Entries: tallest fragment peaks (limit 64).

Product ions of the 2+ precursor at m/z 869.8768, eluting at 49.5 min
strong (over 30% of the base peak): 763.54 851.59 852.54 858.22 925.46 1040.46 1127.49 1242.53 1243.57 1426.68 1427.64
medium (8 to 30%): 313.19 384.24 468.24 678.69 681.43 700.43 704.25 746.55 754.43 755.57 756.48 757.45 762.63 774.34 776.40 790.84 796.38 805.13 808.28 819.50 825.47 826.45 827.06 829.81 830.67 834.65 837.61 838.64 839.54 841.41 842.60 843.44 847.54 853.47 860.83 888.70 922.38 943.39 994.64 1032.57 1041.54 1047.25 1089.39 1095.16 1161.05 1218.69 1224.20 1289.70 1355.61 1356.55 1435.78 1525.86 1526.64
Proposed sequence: NVVALDSDEDDFDER
Confidence: 0.99
PTMs: none | Chemical formula: C71H107N19O32 | Calculated mass: 1737.7330 Da | Precursor error: +3.5 ppm | Taxon: Haloferax volcanii | Neutral mass: 1737.739 Da
Marked peaks:
* 763.54 = y13++
* 1242.53 = y10
* 1127.49 = y9
* 1426.68 = y12
* 1243.57 = y10 iso1
* 1040.46 = y8
* 925.46 = y7
* 1427.64 = y12 iso1
* 1355.61 = y11
* 384.24 = b4
* 1435.78 = b13
* 1525.86 = y13
* 681.43 = y5 or b7-H2O
* 943.39 = b9
* 1356.55 = y11 iso1
* 313.19 = b3
* 860.83 = prec-H2O++
* 796.38 = y6

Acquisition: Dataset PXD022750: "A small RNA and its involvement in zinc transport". This one is from Haloferax volcanii. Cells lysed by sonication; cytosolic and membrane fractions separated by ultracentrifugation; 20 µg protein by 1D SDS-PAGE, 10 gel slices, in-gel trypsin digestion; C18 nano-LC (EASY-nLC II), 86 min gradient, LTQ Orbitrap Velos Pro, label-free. The sample: strain: H66; genotype: wild type; material: cells; extract: cytosolic fraction; medium: Hv-Ca medium with uracil; time: exponential phase (OD650 0.6-0.74). The protease here was trypsin. Fragmentation by CID; spectra measured on LTQ Orbitrap Velos. Fragment m/z values are accurate only to about 0.5.